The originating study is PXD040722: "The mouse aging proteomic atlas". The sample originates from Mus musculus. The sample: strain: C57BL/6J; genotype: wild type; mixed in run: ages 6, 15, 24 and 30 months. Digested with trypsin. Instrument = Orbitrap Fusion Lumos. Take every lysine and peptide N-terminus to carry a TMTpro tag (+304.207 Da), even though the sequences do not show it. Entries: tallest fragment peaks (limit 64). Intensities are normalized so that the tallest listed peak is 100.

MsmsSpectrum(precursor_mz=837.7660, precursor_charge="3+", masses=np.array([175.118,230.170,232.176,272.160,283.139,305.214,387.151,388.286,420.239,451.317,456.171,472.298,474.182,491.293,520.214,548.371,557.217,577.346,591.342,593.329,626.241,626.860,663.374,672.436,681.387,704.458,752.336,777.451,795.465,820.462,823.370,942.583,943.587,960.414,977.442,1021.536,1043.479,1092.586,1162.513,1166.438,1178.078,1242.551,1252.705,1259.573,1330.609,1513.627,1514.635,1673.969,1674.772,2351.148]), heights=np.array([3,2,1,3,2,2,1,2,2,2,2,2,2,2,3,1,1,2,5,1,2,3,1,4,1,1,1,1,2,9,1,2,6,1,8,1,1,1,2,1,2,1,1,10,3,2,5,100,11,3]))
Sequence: DSKNQAPGQPGASQW[Dioxidation]GSR (confidence 0.40); else other (confidence 0.60)
Observed mass: 2510.276 Da
Identified fragments: {"175.118": "y(1)", "305.214": "whole tag", "420.239": "b(1)", "520.214": "y(4)-NH3", "591.342": "b(5)++", "626.860": "b(6)++", "752.336": "y(6)", "823.370": "y(7)", "960.414": "y(9)-NH3", "977.442": "y(9)", "1162.513": "y(11)", "1242.551": "y(12)-NH3", "1252.705": "b(6)", "1259.573": "y(12)", "1330.609": "y(13)"}